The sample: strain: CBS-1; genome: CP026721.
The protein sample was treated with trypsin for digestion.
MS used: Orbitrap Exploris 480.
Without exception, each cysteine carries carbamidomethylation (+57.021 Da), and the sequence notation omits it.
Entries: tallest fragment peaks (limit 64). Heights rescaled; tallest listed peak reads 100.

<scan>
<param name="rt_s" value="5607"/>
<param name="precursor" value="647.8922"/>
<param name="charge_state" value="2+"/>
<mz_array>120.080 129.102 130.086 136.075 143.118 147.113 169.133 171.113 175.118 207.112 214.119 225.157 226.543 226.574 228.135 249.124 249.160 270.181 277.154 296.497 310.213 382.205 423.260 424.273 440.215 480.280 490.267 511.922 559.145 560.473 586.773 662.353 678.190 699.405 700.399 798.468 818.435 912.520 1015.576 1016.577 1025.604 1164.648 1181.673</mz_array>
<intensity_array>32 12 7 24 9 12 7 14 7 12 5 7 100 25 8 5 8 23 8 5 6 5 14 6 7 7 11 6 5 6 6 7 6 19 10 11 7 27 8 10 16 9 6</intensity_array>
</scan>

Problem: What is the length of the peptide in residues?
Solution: Length: 11 residues.

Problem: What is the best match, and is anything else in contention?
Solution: LGVLNVYIYIK, probability 99%

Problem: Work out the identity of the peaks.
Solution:
| m/z | ion |
|---|---|
| 129.102 | y1-18 |
| 130.086 | y1-17 |
| 136.075 | Y immonium |
| 143.118 | a2 |
| 147.113 | y1 |
| 171.113 | b2 |
| 270.181 | b3 |
| 423.260 | y3 |
| 440.215 | int. YIY |
| 480.280 | b5-17 |
| 490.267 | int. LNVY |
| 699.405 | y5 |
| 798.468 | y6 |
| 912.520 | y7 |
| 1025.604 | y8 |

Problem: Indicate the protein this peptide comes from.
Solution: Flagellar protein FliL (CBS1_08160, A0ABX5QT37), residues 157 to 167.

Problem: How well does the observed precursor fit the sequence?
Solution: A theoretical m/z of 647.8921 puts the error at +0.1 ppm.

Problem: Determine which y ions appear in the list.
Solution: y1, y3, y5, y6, y7 and y8.